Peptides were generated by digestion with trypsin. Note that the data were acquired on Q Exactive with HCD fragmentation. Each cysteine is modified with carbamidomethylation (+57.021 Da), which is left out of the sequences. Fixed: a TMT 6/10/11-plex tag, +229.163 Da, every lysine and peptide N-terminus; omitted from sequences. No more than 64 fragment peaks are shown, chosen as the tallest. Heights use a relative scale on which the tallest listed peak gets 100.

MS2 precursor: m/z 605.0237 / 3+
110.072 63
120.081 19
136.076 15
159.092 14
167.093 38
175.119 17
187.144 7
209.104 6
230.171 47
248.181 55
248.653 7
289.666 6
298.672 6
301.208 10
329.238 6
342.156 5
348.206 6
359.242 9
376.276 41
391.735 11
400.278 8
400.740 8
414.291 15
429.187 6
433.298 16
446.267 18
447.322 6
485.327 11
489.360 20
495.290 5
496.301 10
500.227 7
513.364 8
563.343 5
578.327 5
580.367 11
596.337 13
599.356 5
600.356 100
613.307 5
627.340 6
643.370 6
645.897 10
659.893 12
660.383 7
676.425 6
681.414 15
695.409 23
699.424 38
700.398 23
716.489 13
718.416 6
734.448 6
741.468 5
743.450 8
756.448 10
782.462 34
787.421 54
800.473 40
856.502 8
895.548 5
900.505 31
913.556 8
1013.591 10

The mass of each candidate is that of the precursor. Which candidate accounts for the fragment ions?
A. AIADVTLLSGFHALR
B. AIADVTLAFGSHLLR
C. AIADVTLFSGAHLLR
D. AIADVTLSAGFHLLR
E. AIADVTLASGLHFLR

A, AIADVTLLSGFHALR. The matched b and y ions number 15 for A, 11 for B, 11 for C, 11 for D and 11 for E.

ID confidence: 0.99
Annotation:
b4	600.356
imm. H	110.072
y7	787.421
cleaved tag	230.171
b6	800.473
b5	699.424
b6-H2O	782.462
y8	900.505
imm. F	120.081
y1	175.119
b5-H2O	681.414
b2	414.291
b3	485.327
y4	496.301
y9	1013.591
b1	301.208
y3	359.242
b7	913.556
y4++	248.653
int(SGFH)	429.187
y5	643.370
int(HA)	209.104
b7-H2O	895.548
int(GFH)	342.156